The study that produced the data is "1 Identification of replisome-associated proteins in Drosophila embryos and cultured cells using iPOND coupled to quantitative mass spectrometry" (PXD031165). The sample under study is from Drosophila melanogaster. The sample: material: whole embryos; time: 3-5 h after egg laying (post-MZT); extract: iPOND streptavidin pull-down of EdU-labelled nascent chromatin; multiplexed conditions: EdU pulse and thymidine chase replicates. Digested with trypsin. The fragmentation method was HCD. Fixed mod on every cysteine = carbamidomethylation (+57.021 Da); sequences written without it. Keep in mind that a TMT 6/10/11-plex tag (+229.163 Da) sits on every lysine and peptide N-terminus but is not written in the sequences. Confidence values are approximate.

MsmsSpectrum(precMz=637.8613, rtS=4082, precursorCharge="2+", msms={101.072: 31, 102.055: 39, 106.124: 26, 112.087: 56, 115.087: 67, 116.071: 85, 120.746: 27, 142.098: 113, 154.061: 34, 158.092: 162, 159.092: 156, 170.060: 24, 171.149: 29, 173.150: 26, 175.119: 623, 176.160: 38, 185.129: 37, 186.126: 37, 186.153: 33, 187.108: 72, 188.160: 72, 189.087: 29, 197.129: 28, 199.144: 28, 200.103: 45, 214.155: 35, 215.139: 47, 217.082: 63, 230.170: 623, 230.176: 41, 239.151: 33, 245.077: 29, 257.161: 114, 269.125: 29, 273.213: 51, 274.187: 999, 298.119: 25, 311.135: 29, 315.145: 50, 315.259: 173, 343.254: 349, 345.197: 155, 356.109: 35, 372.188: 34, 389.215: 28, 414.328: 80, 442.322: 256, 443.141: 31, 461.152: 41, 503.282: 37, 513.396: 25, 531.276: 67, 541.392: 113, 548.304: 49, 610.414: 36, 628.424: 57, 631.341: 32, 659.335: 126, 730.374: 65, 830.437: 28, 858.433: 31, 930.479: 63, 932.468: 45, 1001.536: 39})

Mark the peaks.
| m/z | ion |
|---|---|
| 175.119 | y1 |
| 274.187 | y2 |
| 389.215 | y3 |
| 932.468 | y8 |
| 343.254 | b1 |
| 442.322 | b2 |
| 541.392 | b3 |
| 628.424 | b4 |
| 1001.536 | b7 |
| 158.092 | y1-NH3 |
| 257.161 | y2-NH3 |
| 372.188 | y3-NH3 |
| 315.145 | y5-H2O^2 |
| 610.414 | b4-H2O |
| 315.259 | a1 |
| 414.328 | a2 |
| 513.396 | a3 |
| 171.149 | internal VV-CO |
| 187.108 | internal VS |
| 189.087 | internal SE-CO |
| 199.144 | internal VV |
| 217.082 | internal SE |
| 245.077 | internal ED |
| 461.152 | internal SEED |
| 102.055 | imm. E |
| 112.087 | imm. R-NH3 |
| 230.170 | cleaved tag |

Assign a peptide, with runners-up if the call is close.
1. LVVSEEDVR [confident, 99%]